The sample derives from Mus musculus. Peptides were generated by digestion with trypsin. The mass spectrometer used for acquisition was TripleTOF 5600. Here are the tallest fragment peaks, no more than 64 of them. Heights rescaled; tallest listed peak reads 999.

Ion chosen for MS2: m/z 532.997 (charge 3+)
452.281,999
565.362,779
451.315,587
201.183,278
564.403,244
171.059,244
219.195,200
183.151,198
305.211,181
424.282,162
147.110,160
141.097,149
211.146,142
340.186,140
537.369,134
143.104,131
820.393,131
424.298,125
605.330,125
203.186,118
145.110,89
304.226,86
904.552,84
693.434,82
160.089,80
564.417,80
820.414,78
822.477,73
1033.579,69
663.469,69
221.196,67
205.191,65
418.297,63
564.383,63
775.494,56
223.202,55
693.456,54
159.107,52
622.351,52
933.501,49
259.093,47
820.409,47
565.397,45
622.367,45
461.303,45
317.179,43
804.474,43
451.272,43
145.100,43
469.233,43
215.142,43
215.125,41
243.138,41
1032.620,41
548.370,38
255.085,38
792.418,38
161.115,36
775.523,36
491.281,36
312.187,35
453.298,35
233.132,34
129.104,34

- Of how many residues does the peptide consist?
  The peptide is 8 residues long.

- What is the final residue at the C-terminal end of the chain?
  Lysine (K)

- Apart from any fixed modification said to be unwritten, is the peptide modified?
  Yes, this peptide carries an iTRAQ 8-plex tag on the N-terminus and an iTRAQ 8-plex tag on K8.

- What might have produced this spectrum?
  - (itraq8)-FIPLEELK(itraq8), probability 0.99

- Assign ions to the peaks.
  259.093: internal EE; 305.211: cleaved tag; 340.186: internal PLE; 424.282: a1; 451.315: y1; 452.281: b1; 537.369: a2; 564.403: y2; 565.362: b2; 693.456: y3; 775.494: b4; 804.474: y4-18; 822.477: y4; 904.552: b5; 1032.620: y6; 1033.579: b6

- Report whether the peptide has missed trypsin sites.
  Zero.